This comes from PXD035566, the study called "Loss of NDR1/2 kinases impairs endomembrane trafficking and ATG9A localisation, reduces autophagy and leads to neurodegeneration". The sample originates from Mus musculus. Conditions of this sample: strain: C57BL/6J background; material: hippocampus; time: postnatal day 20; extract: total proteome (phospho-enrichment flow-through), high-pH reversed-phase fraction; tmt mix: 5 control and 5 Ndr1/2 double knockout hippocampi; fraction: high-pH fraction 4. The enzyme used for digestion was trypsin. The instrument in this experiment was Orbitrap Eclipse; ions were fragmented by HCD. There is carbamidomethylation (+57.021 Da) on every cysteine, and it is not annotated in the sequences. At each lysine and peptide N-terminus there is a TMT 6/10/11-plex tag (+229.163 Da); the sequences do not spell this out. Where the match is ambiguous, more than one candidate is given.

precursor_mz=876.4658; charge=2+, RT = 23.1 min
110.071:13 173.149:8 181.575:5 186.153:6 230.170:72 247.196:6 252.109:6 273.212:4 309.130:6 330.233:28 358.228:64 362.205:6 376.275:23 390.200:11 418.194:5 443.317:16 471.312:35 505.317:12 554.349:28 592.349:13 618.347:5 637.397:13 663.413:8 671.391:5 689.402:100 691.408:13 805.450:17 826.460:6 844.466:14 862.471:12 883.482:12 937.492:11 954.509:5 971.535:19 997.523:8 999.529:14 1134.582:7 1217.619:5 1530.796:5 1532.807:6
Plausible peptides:
1) QLM[Oxidation]HNGHPSEK (99%)
Formula: C69[13C]8H124N20[15N]2O22S; Monoisotopic mass: 1750.9190 Da; Matched intensity: 82%; Bonds covered: 10 of 10; Order taken from the database: none
Assigned peaks: imm. H (110.071) | cleaved tag (230.170) | int. HN (252.109) | int. HNG (309.130) | a1 (330.233) | b1 (358.228) | y1 (376.275) | a2 (443.317) | b2 (471.312) | y2 (505.317) | b3-64 (554.349) | y3 (592.349) | b3 (618.347) | y4-18 (671.391) | y4 (689.402) | b4-64 (691.408) | b5-64 (805.450) | y5 (826.460) | precursor-64^2 (844.466) | b6-64 (862.471) | y6 (883.482) | y7 (997.523) | b7-64 (999.529) | y8 (1134.582) | y9-64 (1217.619)